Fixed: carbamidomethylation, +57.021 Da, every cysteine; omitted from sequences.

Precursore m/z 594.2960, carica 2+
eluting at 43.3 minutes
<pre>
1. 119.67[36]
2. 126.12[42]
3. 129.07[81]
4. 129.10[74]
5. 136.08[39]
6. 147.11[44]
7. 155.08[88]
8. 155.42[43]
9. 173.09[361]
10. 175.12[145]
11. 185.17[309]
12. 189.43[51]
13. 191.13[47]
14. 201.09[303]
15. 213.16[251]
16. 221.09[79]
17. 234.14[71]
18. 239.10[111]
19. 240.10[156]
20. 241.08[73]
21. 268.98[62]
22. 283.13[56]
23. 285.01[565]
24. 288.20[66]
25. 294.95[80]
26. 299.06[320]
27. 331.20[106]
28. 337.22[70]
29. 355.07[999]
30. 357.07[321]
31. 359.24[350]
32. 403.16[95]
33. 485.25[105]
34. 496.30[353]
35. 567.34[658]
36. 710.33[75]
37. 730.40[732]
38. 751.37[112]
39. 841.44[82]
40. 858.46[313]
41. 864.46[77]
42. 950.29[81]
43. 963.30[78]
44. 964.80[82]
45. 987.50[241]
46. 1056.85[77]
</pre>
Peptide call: AEEQYAHALR
Probability correct: 99%
PTMs: none
Chemical formula: C51H78N16O17
Precursor error: +3.7 ppm
Cleavages seen: 8 of 9
From protein: Dynein regulatory complex subunit 2 (CCDC65, Q8IXS2)
Protein's organism: Homo sapiens
Stretches of unproven order: A1-E2
Annotated peaks:
- y6, 730.40
- y5, 567.34
- a2, 173.09
- y4, 496.30
- y3, 359.24
- y7, 858.46
- b2, 201.09
- y8, 987.50
- y1, 175.12
- y8-H2O++, 485.25
- y7-NH3, 841.44
- y2, 288.20
- imm(Y), 136.08

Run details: organism=Homo sapiens. Fragmentation mode: HCD.